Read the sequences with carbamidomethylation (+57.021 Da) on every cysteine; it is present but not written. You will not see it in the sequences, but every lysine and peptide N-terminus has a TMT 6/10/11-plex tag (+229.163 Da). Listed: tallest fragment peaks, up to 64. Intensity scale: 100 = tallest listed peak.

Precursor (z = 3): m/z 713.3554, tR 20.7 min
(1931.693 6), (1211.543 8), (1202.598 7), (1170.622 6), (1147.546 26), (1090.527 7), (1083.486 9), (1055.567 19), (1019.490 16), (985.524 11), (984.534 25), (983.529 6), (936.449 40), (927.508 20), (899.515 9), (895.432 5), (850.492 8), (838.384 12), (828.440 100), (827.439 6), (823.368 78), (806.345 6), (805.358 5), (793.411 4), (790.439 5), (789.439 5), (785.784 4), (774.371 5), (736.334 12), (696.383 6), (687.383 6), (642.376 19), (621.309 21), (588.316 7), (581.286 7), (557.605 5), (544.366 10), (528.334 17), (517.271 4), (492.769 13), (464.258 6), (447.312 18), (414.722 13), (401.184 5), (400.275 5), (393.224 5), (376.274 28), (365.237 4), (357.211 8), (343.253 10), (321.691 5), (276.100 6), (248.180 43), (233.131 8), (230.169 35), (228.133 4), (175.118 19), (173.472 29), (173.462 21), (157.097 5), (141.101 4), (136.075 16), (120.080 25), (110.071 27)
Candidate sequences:
#1 LGQNADVGAM[Oxidation]ISDNNFAR, 99%
Mods: oxidation on M10
Chemical formula: C86[13C]4H145N26[15N]O31S
Precursor mass error: +0.9 ppm
Residues the ladder does not order: A5-D6, F16-A17
Interpreted peaks:
(1931.693 6) [?], (1211.543 8) [y11+], (1202.598 7) [b10+], (1170.622 6) [?], (1147.546 26) [y11-CH4SO+], (1090.527 7) [y10-CH4SO+], (1083.486 9) [y9+], (1055.567 19) [b9+], (1019.490 16) [y9-CH4SO+], (985.524 11) [?], (984.534 25) [b8+], (983.529 6) [?], (936.449 40) [y8+], (927.508 20) [b7+], (899.515 9) [a7+], (895.432 5) [?], (850.492 8) [?], (838.384 12) [?], (828.440 100) [b6+], (827.439 6) [?], (823.368 78) [y7+], (806.345 6) [y7-NH3+], (805.358 5) [y7-H2O+], (793.411 4) [?], (790.439 5) [?], (789.439 5) [?], (785.784 4) [?], (774.371 5) [?], (736.334 12) [y6+], (696.383 6) [b5-NH3+], (687.383 6) [?], (642.376 19) [b4+], (621.309 21) [y5+], (588.316 7) [?], (581.286 7) [?], (557.605 5) [?], (544.366 10) [?], (528.334 17) [b3+], (517.271 4) [?], (492.769 13) [?], (464.258 6) [?], (447.312 18) [?], (414.722 13) [?], (401.184 5) [?], (400.275 5) [b2+], (393.224 5) [y3+], (376.274 28) [?], (365.237 4) [?], (357.211 8) [?], (343.253 10) [b1+], (321.691 5) [?], (276.100 6) [int GAM[Oxidation]], (248.180 43) [?], (233.131 8) [?], (230.169 35) [whole tag], (228.133 4) [int VGA], (175.118 19) [y1+], (173.472 29) [?], (173.462 21) [?], (157.097 5) [int VG], (141.101 4) [?], (136.075 16) [?], (120.080 25) [imm. F], (110.071 27) [?]

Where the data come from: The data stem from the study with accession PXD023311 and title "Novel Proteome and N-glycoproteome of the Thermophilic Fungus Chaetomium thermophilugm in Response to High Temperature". The sample was obtained from Thermochaetoides thermophila. The sample: strain: CGMCC 3.17990; material: mycelium; medium: CCM medium; time: 3 days growth; temperature: 30, 50 and 55 °C mixed in one TMT set; fraction: 4. Digestion of the proteins employed trypsin. MS2 spectra: HCD, acquired on Q Exactive Plus.